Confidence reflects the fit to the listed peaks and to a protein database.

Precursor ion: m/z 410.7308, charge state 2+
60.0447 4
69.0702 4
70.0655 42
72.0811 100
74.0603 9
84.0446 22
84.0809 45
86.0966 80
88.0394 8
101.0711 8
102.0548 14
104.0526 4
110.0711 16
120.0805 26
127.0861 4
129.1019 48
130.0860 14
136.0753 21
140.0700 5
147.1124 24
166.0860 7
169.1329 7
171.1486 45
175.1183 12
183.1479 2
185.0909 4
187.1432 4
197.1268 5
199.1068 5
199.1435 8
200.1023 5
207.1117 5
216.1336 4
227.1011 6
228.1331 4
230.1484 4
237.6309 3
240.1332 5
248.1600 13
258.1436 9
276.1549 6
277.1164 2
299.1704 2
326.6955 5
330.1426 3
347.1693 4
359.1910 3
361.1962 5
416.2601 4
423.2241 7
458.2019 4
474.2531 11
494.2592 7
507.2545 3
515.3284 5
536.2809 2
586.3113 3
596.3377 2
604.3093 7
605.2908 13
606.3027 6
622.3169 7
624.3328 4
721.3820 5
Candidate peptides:
1. VVQAFEK | 0.99
Mods: none
Chemical formula: C38H61N9O11
Calculated monoisotopic mass: 819.4491 Da
Error: -2.4 ppm
Intensity explained: 55%
Cleavages seen: 6 of 6
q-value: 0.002
Neutral mass: 819.447 Da
Ions assigned: immonium V (72.0811) | immonium E-H2O (84.0446) | immonium K-NH3 (84.0809) | immonium Q (101.0711) | immonium E (102.0548) | immonium F (120.0805) | y1-H2O (129.1019) | y1-NH3 (130.0860) | y1 (147.1124) | a2 (171.1486) | b2 (199.1435) | y2-H2O (258.1436) | y2 (276.1549) | internal-VQA (299.1704) | internal-QAF (347.1693) | y6^2+ (361.1962) | y3 (423.2241) | y4 (494.2592) | y5-H2O (604.3093) | y5-NH3 (605.2908) | y5 (622.3169) | y6 (721.3820)

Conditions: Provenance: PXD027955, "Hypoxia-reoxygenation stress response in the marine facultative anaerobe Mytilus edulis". The analysed material came from Mytilus edulis. The study tests how isolated mitochondria of the blue mussel respond to acute hypoxia-reoxygenation stress (10 min anoxia then 15 min reoxygenation) compared with normoxic controls. Enriched mitochondrial phosphoproteins were analysed by label-free LC-MS/MS in five biological replicates per condition. Conditions of this sample: material: digestive gland mitochondria; extract: phosphoprotein enrichment; treatment: normoxic control. Cleaved with trypsin. The peptides were measured on Q Exactive.